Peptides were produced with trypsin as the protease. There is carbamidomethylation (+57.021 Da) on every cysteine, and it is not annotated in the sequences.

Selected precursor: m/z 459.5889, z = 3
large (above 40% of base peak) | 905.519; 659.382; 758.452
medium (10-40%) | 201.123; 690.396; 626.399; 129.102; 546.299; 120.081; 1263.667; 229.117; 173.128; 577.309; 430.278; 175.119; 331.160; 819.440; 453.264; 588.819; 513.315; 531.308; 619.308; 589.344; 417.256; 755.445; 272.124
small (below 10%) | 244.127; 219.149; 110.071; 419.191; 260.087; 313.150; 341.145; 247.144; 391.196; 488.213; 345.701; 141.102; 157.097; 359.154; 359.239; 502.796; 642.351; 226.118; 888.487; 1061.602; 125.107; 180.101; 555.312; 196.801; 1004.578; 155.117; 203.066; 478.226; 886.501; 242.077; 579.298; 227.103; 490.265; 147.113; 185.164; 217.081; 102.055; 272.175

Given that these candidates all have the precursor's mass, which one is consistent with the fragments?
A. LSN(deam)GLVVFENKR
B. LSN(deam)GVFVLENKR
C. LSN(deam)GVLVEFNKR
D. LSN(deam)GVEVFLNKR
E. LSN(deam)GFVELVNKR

Selected: B, LSN(deam)GVFVLENKR. Compare the matched b and y ions: 10 for A, 15 for B, 11 for C, 11 for D and 11 for E.

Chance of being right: 99%
Assigned peaks:
y7	905.52
y5	659.38
y6	758.45
b2	201.12
int(GV-CO)	129.10
y4	546.30
imm F	120.08
y11	1263.67
a2	173.13
y1	175.12
y7^2+	453.26
y10^2+	588.82
y9^2+	531.31
b6	619.31
y3	417.26
int(N(deam)GV)	272.12
int(VF-CO)	219.15
int(N(deam)GVF)	419.19
int(SN(deam)G)	260.09
int(VF)	247.14
int(GV)	157.10
int(SN(deam)GV)	359.15
y8^2+	502.80
y5-NH3	642.35
y7-NH3	888.49
y9	1061.60
y8	1004.58
int(SN(deam))	203.07
int(SN(deam)G-H2O)	242.08
imm E	102.06